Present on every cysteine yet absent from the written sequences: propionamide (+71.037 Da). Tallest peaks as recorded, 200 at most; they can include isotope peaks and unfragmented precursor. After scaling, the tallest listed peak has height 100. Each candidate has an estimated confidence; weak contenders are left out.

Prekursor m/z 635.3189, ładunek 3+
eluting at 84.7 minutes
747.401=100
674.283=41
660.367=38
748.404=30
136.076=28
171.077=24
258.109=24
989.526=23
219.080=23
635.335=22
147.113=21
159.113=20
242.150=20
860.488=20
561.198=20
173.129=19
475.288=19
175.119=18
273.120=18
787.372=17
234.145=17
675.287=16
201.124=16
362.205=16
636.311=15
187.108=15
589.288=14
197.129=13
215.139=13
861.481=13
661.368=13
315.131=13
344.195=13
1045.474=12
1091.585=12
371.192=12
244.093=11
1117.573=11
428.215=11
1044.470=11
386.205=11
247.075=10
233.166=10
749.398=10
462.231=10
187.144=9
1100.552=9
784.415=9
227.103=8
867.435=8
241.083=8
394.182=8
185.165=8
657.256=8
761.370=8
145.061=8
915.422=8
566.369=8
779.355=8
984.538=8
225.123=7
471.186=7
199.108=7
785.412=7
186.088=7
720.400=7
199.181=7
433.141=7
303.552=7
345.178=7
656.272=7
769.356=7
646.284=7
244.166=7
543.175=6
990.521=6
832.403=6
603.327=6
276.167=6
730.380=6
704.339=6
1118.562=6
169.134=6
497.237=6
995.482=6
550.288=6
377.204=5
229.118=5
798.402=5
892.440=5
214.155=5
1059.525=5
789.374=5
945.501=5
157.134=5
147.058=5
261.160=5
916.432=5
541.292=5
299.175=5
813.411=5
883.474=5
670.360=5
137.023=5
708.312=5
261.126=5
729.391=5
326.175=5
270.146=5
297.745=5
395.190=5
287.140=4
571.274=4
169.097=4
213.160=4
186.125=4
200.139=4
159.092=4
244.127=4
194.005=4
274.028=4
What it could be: {"N[+0.9840]MADQIIQEISGQIQSK": 0.99}
Modifications: deamidation on N1 | Formula: C79H134N22O30S | Calculated mass: 1902.9357 Da | Precursor mass error: -0.4 ppm | Matched intensity: 55% | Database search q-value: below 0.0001 | From protein: Transketolase (TKT, Q6B855) | Taxon: Bos taurus
Ion assignments:
int. SG: 145.061
y1: 147.113
int. IS-CO: 173.129
int. GQ: 186.088
int. IS: 201.124
int. QI-CO: 214.155
a2: 219.080
y2: 234.145
int. QI: 242.150
int. DQ: 244.093
b2: 247.075
int. QE: 258.109
int. SGQ: 273.120
int. ADQ: 315.131
y3-H2O: 344.195
y3-NH3: 345.178
y3: 362.205
int. IQE: 371.192
int. ISGQ: 386.205
int. ADQI: 428.215
b4: 433.141
y4: 475.288
y10-H2O 2+: 550.288
b5: 561.198
a6: 646.284
b6-H2O: 656.272
b6-NH3: 657.256
y6: 660.367
y6 13C: 661.368
b6: 674.283
b6 13C: 675.287
y7-H2O: 729.391
y7-NH3: 730.380
y7: 747.401
y7 13C: 748.404
b7-H2O: 769.356
b7: 787.372
y8: 860.488
b8: 915.422
b8 13C: 916.432
y9: 989.526
y9 13C: 990.521
b9: 1044.470
b9 13C: 1045.474
y10-NH3: 1100.552

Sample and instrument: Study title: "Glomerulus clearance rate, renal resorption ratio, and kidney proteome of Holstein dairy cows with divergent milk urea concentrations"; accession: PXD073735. Sample from Bos taurus. The peptides come from proteins digested with trypsin. For these measurements the instrument was Q Exactive HF.